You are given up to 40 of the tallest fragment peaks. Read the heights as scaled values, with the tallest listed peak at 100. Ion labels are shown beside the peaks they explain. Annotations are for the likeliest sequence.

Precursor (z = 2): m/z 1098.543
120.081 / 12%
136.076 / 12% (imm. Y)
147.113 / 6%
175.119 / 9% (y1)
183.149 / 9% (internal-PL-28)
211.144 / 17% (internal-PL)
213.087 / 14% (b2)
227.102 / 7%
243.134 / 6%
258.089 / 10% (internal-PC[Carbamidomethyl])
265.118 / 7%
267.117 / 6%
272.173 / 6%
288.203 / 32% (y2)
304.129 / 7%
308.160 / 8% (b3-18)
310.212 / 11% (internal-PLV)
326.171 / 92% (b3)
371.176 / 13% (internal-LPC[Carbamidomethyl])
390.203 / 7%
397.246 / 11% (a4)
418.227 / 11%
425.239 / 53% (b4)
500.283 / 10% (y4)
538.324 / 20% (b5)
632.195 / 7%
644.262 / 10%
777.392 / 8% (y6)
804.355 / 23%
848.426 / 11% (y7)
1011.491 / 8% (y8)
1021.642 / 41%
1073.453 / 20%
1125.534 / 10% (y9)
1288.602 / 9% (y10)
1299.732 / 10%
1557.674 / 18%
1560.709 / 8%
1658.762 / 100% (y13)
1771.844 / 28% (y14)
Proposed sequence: DPLVLPC[Carbamidomethyl]LYNYAYNPDLR - secure
Theoretical neutral mass: 2195.0721 Da | Intensity explained: 70% | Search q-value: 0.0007 | Stretches of unproven order: D1-P2, P6-L8, Y13-N14, P15-D16

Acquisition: Species listed for the study: Spodoptera frugiperda and Trichoplusia ni. Recorded for this sample: strain: Sf21; material: cells; extract: tryptic peptides, high pH reversed-phase prefractionated; method: MaxQuant Andromeda peak list, HCD FTMS. Protein cleavage by trypsin. Processing: isotope clusters collapsed and converted to charge 1; other peaks left as measured.